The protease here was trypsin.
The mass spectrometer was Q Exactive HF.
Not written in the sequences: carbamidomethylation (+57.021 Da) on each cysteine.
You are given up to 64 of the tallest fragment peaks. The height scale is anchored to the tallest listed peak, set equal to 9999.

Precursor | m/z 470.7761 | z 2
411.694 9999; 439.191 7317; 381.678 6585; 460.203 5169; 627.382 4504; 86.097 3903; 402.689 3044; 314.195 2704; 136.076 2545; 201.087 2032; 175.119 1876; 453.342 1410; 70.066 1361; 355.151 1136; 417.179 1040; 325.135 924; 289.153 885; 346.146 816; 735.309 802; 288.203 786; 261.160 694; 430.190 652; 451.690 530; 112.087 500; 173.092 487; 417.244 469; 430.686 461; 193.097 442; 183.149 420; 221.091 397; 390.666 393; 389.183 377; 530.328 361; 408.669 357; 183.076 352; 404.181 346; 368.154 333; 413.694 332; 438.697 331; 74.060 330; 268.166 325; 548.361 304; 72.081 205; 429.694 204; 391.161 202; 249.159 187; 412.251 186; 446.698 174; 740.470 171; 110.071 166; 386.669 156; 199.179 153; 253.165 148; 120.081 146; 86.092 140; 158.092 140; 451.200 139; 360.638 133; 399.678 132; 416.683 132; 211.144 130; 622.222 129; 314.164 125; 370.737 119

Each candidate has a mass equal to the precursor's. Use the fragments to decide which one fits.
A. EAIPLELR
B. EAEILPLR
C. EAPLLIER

The answer is A.

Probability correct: 0.99
Fragment assignments:
m/z 175.119: y1+ +R
m/z 288.203: y2+ +L
m/z 417.244: y3+ +E
m/z 530.328: y4+ +L
m/z 627.382: y5+ +P
m/z 314.195: y5++
m/z 740.470: y6+ +I
m/z 370.737: y6++
m/z 201.087: b2+ +EA
m/z 158.092: y1-NH3+
m/z 183.076: b2-H2O+
m/z 173.092: a2+
m/z 70.066: Imm-P
m/z 86.097: Imm-L/I
m/z 112.087: Imm-R-NH3